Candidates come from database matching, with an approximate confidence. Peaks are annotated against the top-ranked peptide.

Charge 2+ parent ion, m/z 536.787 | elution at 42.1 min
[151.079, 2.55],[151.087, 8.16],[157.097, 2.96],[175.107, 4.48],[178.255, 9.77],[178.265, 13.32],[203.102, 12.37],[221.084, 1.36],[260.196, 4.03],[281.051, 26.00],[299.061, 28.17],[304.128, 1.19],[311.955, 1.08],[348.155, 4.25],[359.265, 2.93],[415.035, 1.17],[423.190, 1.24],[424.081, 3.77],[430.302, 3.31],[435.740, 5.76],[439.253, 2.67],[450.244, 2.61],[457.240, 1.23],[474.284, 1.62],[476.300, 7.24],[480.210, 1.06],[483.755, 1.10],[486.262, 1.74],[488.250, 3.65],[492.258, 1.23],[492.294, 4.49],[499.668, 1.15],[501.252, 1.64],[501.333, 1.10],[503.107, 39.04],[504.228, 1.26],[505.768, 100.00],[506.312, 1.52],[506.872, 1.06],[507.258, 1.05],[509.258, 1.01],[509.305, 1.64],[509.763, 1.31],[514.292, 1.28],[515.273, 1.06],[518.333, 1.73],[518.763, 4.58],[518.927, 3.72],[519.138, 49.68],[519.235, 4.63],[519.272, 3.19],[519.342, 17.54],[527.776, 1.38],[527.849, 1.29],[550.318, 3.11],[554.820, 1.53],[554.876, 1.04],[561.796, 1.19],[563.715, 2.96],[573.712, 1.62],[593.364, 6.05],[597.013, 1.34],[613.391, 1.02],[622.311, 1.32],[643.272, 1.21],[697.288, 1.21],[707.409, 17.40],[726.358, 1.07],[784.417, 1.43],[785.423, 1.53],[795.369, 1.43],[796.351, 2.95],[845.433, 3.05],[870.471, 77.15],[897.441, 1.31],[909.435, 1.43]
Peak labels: [(870.471, "y7+"), (707.409, "y6+"), (203.102, "b2+"), (593.364, "y5+"), (435.740, "y7++"), (175.107, "a2+"), (348.155, "b3-H2O+"), (260.196, "y2+"), (430.302, "y4+"), (796.351, "b7-NH3+"), (359.265, "y3+"), (486.262, "y8++"), (795.369, "b7-H2O+"), (909.435, "b8-NH3+"), (527.776, "p-H2O++"), (697.288, "b6-NH3+"), (643.272, "b5+"), (480.210, "b4+")]
Ranked matches:
1. TTYNYAVLK | secure
PTMs: none | Formula: C50H77N11O15 | Calculated mass: 1071.5601 Da | Explained intensity: 28% | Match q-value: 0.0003

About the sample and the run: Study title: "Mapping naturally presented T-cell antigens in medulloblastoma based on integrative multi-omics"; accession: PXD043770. Sampled organism(s): Homo sapiens. Sample details: material: brain tumor tissue; clinical group: medulloblastoma; extract: HLA class I immunoprecipitation (W6/32). Digestion protocol: none (no protease). Which instrument and fragmentation? Orbitrap Fusion Lumos and CID.